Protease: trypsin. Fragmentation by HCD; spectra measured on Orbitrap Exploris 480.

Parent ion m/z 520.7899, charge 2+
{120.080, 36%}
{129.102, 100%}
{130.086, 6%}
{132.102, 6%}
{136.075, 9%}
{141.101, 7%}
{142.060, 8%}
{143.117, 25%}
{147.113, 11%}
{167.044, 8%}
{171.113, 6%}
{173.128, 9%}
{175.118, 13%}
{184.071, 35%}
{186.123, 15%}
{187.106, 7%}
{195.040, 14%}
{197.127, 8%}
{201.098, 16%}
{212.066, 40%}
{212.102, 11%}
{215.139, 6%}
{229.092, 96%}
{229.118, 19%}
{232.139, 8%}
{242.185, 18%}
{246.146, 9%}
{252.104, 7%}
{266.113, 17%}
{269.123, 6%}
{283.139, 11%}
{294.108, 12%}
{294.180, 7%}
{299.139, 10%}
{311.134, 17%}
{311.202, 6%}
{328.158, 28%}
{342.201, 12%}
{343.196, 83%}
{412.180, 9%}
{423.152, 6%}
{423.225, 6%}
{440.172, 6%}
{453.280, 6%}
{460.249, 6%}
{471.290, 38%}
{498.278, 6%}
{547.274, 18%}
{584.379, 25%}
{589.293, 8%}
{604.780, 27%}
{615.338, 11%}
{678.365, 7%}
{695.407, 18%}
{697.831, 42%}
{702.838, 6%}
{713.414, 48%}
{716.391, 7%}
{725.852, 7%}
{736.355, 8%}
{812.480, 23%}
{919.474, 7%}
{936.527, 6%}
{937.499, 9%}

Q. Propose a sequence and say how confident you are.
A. NNVEIKPNL
Match confidence: 0.99

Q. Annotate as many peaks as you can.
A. y1 at 132.102 | a2 at 201.098 | b2-NH3 at 212.066 | PN internal at 212.102 | b2 at 229.092 | y2-NH3 at 229.118 | IK internal at 242.185 | y2 at 246.146 | b3-NH3 at 311.134 | b3 at 328.158 | VEI internal at 342.201 | y3 at 343.196 | b4-NH3 at 440.172 | y4-H2O at 453.280 | y4 at 471.290 | y5 at 584.379 | y6-H2O at 695.407 | y6 at 713.414 | y7 at 812.480

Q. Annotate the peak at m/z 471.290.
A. The ion y4 accounts for m/z 471.290: the last 4 residues (KPNL), charge 1+.

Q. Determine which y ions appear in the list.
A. y1, y2, y3, y4, y5, y6 and y7.